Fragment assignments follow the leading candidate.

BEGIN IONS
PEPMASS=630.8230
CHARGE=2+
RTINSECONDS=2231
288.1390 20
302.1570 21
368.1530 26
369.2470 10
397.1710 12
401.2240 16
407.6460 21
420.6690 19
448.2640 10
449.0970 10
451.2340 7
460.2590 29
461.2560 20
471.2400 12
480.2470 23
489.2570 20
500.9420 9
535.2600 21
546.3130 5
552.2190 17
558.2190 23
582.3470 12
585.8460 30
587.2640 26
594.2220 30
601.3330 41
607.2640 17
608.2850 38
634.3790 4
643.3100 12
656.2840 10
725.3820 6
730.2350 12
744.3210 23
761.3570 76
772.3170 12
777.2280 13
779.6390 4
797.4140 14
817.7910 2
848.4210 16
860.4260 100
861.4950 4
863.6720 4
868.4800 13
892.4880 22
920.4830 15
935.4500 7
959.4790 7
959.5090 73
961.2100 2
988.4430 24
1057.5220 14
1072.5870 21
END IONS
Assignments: 302.1570 is b3 | 401.2240 is b4 | 471.2400 is y10-H2O++ | 480.2470 is y10++ | 601.3330 is y7 | 744.3210 is y8-NH3 | 761.3570 is y8 | 860.4260 is y9 | 959.5090 is y10 | 1057.5220 is b11 | 1072.5870 is y11
Proposed peptide: GMLVVC[Carbamidomethyl]GPSGVGK (very strong, 99%)
Modified residues: carbamidomethylation on C6 | Molecular formula: C53H93N15O16S2 | Error: -4.1 ppm | Intensity explained: 40% | Backbone bonds with an ion: 6 of 12 | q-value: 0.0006 | Source protein: Guanylate kinase 1 (CHLRE_08g377350v5, A0A2K3DHS7) | Measured neutral mass: 1259.631 Da

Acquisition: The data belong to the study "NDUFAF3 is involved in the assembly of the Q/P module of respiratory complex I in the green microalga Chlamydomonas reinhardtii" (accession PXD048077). The sample originates from Chlamydomonas reinhardtii. The study asks how mitochondrial complex I, including the ferredoxin bridge and carbonic anhydrase domain, is assembled in Chlamydomonas reinhardtii, focusing on the assembly factor NDUFAF3. Mitochondria from a strain with C-terminally 3xFLAG-tagged NDUFAF3 were used for anti-FLAG immunoprecipitations, compared with wild-type mitochondria. Protein G immunoprecipitations with or without TYKY antibodies were also run, and interacting proteins were identified by mass spectrometry. Sample conditions: material: purified mitochondria; extract: immunoprecipitation eluate. Cleaved with trypsin. Instrument of acquisition: Q Exactive.